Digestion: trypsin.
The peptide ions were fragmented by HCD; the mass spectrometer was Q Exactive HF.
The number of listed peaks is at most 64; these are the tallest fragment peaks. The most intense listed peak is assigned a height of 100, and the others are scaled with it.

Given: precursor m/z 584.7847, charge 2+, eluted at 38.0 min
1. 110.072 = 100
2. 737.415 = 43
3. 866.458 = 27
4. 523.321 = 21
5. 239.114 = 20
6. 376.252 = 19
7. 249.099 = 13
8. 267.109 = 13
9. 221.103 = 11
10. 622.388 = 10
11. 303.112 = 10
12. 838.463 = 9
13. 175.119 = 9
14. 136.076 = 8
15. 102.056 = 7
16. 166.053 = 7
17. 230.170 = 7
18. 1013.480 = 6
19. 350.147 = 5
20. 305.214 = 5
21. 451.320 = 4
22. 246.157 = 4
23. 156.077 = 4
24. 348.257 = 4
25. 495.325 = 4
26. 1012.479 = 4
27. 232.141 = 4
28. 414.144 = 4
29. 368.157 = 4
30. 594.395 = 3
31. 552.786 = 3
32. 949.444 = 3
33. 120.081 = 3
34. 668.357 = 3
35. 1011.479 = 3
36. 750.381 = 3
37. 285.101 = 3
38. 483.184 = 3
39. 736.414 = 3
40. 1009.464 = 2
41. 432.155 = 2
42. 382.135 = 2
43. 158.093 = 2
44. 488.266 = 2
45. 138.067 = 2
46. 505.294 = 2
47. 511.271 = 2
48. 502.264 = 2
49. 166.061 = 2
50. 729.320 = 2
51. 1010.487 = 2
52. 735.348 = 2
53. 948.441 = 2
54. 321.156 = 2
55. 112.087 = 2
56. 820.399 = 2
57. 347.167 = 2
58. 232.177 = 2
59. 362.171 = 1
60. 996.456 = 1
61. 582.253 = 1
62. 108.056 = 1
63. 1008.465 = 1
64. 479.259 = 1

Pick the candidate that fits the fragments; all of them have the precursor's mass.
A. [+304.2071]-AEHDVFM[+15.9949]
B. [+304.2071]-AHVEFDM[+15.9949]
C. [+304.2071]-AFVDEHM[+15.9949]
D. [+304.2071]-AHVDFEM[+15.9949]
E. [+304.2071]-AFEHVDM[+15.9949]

Option C, [+304.2071]-AFVDEHM[+15.9949]. For the b and y ions, the match counts are 4 for A, 3 for B, 9 for C, 3 for D and 4 for E.

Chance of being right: 99%
Assigned peaks: 166.053 = y1 +M[+15.9949] | 303.112 = y2 +H | 432.155 = y3 +E | 376.252 = b1 +[+304.2071]-A | 523.321 = b2 +F | 622.388 = b3 +V | 737.415 = b4 +D | 866.458 = b5 +E | 502.264 = b6^2 +H | 239.114 = y2-CH4SO | 285.101 = y2-H2O | 368.157 = y3-CH4SO | 414.144 = y3-H2O | 483.184 = y4-CH4SO | 582.253 = y5-CH4SO | 729.320 = y6-CH4SO | 348.257 = a1 | 495.325 = a2 | 594.395 = a3 | 838.463 = a5 | 552.786 = precursor-CH4SO^2 | 249.099 = internal-EH-H2O | 267.109 = internal-EH | 362.171 = internal-FVD | 382.135 = internal-DEH | 102.056 = immonium E | 110.072 = immonium H | 120.081 = immonium F | 305.214 = whole tag